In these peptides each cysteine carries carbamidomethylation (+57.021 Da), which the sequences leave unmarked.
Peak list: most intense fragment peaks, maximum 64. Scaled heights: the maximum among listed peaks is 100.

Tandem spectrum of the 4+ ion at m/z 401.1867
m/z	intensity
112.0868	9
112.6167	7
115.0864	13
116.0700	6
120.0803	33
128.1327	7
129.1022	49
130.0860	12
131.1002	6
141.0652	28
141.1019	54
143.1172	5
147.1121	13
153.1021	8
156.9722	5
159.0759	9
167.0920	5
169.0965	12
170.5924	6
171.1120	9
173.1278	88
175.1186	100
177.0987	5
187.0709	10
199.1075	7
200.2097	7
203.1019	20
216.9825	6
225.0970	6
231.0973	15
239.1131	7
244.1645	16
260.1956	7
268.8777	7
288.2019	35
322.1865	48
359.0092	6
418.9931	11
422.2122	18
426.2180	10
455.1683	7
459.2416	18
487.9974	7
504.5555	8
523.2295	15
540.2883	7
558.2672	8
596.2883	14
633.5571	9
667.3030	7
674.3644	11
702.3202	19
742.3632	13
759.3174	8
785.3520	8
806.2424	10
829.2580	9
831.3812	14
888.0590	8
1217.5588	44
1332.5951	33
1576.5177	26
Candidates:
1. TPADTERENEHFR [firm]
Calculated monoisotopic mass: 1600.7230 Da; Precursor mass error: -3.3 ppm; Intensity explained: 33%; Cleavages seen: 8 of 12; From protein: Putative cytoplasmic dynein intermediate chain 2, (Dhic-2) (G4VPU8)
Labelled peaks:
112.0868	9	imm(R-NH3)
112.6167	7	?
115.0864	13	?
116.0700	6	?
120.0803	33	imm(F)
128.1327	7	?
129.1022	49	?
130.0860	12	?
131.1002	6	?
141.0652	28	?
141.1019	54	?
143.1172	5	?
147.1121	13	?
153.1021	8	?
156.9722	5	?
159.0759	9	?
167.0920	5	?
169.0965	12	?
170.5924	6	?
171.1120	9	a2
173.1278	88	?
175.1186	100	y1
177.0987	5	?
187.0709	10	?
199.1075	7	b2
200.2097	7	?
203.1019	20	?
216.9825	6	?
225.0970	6	?
231.0973	15	?
239.1131	7	?
244.1645	16	?
260.1956	7	?
268.8777	7	?
288.2019	35	?
322.1865	48	y2
359.0092	6	?
418.9931	11	?
422.2122	18	?
426.2180	10	?
455.1683	7	?
459.2416	18	y3
487.9974	7	?
504.5555	8	?
523.2295	15	?
540.2883	7	?
558.2672	8	?
596.2883	14	?
633.5571	9	?
667.3030	7	?
674.3644	11	?
702.3202	19	y5
742.3632	13	?
759.3174	8	?
785.3520	8	?
806.2424	10	?
829.2580	9	?
831.3812	14	y6
888.0590	8	?
1217.5588	44	y9
1332.5951	33	y10
1576.5177	26	?

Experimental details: Organism(s): Schistosoma mansoni. Enzyme: trypsin. The peptides were measured on Q Exactive HF.